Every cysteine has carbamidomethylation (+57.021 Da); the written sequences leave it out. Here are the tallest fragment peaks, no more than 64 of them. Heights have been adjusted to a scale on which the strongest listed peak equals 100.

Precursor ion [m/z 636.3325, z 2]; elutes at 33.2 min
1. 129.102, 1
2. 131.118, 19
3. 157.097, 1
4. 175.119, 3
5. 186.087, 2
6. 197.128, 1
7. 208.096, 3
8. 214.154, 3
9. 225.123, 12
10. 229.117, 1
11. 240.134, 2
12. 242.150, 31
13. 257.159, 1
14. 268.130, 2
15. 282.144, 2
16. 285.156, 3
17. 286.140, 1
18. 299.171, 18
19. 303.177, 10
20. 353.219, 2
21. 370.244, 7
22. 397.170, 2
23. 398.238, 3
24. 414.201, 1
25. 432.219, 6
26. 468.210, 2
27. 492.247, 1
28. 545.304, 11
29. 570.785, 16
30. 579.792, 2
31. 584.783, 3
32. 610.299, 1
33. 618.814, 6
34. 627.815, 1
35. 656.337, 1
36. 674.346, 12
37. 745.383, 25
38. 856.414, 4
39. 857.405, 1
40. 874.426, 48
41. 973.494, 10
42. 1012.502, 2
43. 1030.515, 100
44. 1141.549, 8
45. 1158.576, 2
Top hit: LQGVEAELEGAR, almost certain, 99%
Stretches of unproven order: G10-A11
Identified fragments: 129.102 -> int(GV-CO) | 157.097 -> int(GV) | 175.119 -> y1+ | 186.087 -> int(QG) | 214.154 -> a2+ | 225.123 -> b2-NH3+ | 229.117 -> int(VE) | 242.150 -> b2+ | 268.130 -> int(GVE-H2O) | 282.144 -> b3-NH3+ | 285.156 -> int(QGV) | 286.140 -> int(GVE) | 299.171 -> b3+ | 303.177 -> y3+ | 370.244 -> a4+ | 398.238 -> b4+ | 432.219 -> y4+ | 545.304 -> y5+ | 570.785 -> y11-H2O++ | 579.792 -> y11++ | 627.815 -> precursor-NH3++ | 656.337 -> y6-H2O+ | 674.346 -> y6+ | 745.383 -> y7+ | 856.414 -> y8-H2O+ | 857.405 -> y8-NH3+ | 874.426 -> y8+ | 973.494 -> y9+ | 1012.502 -> y10-H2O+ | 1030.515 -> y10+ | 1141.549 -> y11-NH3+ | 1158.576 -> y11+

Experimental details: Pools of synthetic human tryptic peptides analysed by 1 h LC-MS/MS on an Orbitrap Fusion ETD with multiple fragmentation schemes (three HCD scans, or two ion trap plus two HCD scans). The sample: run type: standard. The experiment used HCD for fragmentation. Origin: chemical peptide synthesis.